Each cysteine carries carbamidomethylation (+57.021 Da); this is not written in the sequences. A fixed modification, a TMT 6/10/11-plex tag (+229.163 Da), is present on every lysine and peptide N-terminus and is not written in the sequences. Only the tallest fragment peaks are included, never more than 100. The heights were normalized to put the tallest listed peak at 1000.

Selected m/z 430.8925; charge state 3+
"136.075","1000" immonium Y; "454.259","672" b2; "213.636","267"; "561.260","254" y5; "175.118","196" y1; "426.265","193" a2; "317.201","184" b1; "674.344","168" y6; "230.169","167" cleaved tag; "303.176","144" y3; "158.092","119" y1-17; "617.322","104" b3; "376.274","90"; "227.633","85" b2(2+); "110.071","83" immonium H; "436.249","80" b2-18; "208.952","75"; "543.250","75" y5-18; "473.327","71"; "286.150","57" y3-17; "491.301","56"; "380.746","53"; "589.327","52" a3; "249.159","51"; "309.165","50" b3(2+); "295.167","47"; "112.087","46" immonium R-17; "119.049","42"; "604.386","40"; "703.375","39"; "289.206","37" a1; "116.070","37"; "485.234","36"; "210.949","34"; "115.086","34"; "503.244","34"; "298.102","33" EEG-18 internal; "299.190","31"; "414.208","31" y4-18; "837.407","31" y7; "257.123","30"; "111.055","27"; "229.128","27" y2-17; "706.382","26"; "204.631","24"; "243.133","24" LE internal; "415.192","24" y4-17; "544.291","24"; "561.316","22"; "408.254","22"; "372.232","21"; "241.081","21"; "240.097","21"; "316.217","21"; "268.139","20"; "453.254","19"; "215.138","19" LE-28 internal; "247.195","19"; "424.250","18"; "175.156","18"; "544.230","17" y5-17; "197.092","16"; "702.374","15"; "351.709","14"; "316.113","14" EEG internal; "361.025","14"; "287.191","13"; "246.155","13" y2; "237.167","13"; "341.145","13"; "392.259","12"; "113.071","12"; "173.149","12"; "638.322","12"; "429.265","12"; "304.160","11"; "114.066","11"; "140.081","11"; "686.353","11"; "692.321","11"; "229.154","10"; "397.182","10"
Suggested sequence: SHYLEEGAR
Confidence: 0.99
Also possible: none
PTMs: only the fixed ones | Theoretical neutral mass: 1289.6567 Da | Precursor mass error: -0.8 ppm | Matched intensity: 71% | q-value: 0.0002 | From protein: Cilia- and flagella-associated protein 45 (CFAP45, A8I9E8) | Protein's organism: Chlamydomonas reinhardtii | Neutral mass: 1289.656 Da

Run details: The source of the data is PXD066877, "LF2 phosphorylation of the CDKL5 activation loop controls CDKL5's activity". Sample origin: Chlamydomonas reinhardtii. Protein cleavage by trypsin. Acquired with HCD fragmentation.